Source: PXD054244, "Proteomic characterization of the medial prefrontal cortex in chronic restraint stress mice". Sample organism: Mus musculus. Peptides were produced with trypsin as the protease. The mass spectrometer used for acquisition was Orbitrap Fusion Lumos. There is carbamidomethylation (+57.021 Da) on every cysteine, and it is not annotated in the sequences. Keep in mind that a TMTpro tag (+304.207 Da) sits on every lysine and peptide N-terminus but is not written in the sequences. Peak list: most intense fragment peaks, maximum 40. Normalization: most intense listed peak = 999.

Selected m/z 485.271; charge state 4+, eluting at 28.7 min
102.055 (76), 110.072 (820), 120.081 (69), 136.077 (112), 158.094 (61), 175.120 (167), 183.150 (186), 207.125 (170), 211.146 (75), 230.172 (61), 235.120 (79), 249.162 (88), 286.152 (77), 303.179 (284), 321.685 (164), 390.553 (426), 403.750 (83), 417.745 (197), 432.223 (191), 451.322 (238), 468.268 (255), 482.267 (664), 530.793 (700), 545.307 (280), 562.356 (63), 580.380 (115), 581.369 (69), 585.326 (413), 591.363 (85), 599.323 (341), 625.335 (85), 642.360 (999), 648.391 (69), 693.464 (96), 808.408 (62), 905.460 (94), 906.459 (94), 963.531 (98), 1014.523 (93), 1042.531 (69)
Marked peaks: y5 642.36; imm H 110.07; b6++ 530.79; b5++ 482.27; b7++ 599.32; y2 303.18; y4 545.31; b4++ 417.75; y3 432.22; internal PL-CO 183.15; internal PH-CO 207.13; y1 175.12; y5++ 321.69; b5 963.53; b2-NH3 591.36; y5-NH3 625.34; internal PH 235.12; y2-NH3 286.15; imm E 102.06; internal PL 211.15; imm F 120.08; y1-NH3 158.09
Shortlist: {"RFPEEPHVPLEQR": "firm"}
Modified residues: only the fixed ones | Molecular formula: C81[13C]7H137N23[15N]2O24 | Theoretical neutral mass: 1937.0444 Da | Intensity explained: 70% | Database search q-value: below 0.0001 | Organism: Mus musculus | Residues the ladder does not order: R1-E4